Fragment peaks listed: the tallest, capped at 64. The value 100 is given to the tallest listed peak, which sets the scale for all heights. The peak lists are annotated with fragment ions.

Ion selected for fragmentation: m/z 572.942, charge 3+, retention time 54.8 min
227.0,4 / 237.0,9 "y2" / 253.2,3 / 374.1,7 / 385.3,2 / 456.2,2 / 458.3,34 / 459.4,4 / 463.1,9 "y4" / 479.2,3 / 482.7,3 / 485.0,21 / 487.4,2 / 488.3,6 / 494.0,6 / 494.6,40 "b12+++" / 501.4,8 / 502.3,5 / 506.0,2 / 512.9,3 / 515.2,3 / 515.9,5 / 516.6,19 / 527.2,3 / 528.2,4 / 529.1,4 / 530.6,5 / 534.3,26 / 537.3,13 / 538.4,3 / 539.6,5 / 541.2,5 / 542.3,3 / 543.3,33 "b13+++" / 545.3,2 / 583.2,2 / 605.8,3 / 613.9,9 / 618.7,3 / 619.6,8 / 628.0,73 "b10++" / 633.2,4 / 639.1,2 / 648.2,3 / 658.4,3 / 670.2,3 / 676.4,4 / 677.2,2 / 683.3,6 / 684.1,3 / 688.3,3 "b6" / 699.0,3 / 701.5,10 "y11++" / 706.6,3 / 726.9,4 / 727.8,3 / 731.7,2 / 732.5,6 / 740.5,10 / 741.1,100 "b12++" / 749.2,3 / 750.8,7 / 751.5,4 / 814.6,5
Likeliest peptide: DTVSREC(+57.02)LRHPEFA, almost certain, 99%
Modifications: carbamidomethylation on C7
Backbone bonds with an ion: 5 of 13
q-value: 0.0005
Species: Schizosaccharomyces pombe

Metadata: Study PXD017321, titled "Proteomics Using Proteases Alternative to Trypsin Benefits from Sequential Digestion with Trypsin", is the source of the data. Source species: Schizosaccharomyces pombe OY26. Spectra from LTQ Orbitrap Elite, fragmentation method CID. Fragments were measured at unit resolution, so match them within 0.5 m/z.